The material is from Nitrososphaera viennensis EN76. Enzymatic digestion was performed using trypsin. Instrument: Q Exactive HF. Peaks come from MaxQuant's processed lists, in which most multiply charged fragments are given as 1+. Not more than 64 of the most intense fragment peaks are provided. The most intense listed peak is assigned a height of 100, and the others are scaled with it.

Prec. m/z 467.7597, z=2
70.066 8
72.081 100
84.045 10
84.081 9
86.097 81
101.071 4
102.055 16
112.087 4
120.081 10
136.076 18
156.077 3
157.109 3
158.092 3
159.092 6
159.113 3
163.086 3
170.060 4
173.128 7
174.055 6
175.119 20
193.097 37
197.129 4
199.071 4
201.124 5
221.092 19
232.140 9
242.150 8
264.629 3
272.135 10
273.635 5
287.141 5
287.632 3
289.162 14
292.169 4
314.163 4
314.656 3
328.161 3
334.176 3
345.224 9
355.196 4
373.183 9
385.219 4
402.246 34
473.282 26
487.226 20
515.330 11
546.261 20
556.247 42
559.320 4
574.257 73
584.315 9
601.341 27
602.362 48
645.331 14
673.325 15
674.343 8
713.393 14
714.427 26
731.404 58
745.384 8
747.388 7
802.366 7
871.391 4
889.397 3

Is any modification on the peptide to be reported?
No.

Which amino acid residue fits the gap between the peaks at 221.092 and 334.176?
It works out to 113.084, which fits leucine or isoleucine (L/I) (residue mass 113.084).

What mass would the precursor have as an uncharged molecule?
From (m/z − 1.00728) × 2 we get 933.505 Da.

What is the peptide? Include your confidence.
1. GYLQQIGR (secure)

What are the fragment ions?
y1: 175.119
y2: 232.140
y3: 345.224
y4: 473.282
y5: 601.341
y6: 714.427
b2: 221.092
b3: 334.176
y1-H2O: 157.109
y1-NH3: 158.092
y5-NH3: 584.315
a2: 193.097
immonium Q-NH3: 84.045
immonium L/I: 86.097
immonium Q: 101.071
immonium R-NH3: 112.087
immonium Y: 136.076